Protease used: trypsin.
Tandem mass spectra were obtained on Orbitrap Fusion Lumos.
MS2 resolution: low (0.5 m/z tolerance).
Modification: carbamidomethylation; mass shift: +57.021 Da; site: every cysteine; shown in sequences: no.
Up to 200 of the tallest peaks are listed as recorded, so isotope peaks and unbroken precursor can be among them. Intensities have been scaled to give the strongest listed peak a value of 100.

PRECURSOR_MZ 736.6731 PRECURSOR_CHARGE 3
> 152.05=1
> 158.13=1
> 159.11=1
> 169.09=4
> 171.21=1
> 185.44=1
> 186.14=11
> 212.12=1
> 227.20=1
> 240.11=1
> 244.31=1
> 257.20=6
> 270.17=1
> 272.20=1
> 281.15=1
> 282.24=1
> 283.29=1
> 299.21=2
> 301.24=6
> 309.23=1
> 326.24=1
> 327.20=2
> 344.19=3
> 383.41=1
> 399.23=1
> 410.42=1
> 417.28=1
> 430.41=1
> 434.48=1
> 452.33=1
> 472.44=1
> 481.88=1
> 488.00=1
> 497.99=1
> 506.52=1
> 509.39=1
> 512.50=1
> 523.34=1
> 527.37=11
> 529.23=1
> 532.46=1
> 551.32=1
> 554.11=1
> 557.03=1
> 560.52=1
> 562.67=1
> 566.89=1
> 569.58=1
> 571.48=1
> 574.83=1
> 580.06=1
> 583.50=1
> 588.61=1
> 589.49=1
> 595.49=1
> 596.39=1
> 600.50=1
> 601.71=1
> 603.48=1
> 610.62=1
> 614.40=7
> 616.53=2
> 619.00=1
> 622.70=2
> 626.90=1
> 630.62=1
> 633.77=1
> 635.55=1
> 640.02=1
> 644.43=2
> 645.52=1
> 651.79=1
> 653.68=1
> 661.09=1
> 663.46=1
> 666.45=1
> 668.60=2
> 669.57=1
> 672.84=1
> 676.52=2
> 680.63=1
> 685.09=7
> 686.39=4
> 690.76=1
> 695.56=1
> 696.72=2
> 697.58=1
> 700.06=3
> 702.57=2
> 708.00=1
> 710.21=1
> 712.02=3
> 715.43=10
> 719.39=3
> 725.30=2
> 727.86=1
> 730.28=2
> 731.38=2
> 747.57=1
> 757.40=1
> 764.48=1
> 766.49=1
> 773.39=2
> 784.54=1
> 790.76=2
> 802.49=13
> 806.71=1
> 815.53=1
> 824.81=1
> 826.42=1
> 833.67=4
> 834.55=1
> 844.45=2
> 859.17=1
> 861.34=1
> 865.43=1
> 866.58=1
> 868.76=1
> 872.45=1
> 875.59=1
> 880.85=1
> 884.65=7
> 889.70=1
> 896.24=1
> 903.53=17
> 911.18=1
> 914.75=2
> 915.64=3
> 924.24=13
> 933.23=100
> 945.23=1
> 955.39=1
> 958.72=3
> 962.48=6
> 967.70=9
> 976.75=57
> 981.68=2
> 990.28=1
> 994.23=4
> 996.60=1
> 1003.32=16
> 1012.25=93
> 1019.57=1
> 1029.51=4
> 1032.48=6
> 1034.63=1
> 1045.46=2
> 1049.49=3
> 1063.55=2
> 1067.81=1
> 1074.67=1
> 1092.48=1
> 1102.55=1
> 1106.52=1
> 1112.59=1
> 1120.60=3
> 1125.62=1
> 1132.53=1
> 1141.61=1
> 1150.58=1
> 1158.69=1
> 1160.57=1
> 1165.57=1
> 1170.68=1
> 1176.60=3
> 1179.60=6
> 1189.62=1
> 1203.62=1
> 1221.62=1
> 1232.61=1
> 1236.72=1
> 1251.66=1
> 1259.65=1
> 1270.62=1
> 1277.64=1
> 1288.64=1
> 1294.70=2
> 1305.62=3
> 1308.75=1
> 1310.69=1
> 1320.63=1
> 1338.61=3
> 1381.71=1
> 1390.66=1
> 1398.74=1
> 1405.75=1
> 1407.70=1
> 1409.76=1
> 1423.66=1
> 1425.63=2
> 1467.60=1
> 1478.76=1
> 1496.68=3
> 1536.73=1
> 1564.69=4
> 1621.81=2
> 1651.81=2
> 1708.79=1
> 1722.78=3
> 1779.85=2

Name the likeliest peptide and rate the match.
GQASPTSREDFETSTSPEGPK
Posterior probability: 99%

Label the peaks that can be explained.
933.23 y17²⁺, 1012.25 y19²⁺, 976.75 y18²⁺, 903.53 y9, 1003.32 y19-H2O²⁺, 802.49 y8, 924.24 y17-H2O²⁺, 186.14 b2, 527.37 y5, 715.43 y7, 967.70 y18-H2O²⁺, 884.65 y16²⁺, 614.40 y6, 1032.48 y10, 1179.60 y11, 301.24 y3, 257.20 b3, 1029.51 b10, 169.09 b2-NH3, 1305.62 b12, 344.19 b4, 1176.60 b11, 327.20 b4-NH3, 644.43 b12-H2O²⁺

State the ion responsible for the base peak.
Ion y17²⁺ is the peak at m/z 933.23: the last 17 residues (PTSREDFETSTSPEGPK), charge 2+.

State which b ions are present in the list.
b2, b3, b4, b10, b11 and b12.

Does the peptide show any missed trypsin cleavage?
Missed sites: 1, after R8.

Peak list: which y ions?
y3, y5, y6, y7, y8, y9, y10, y11, y16, y17, y18 and y19.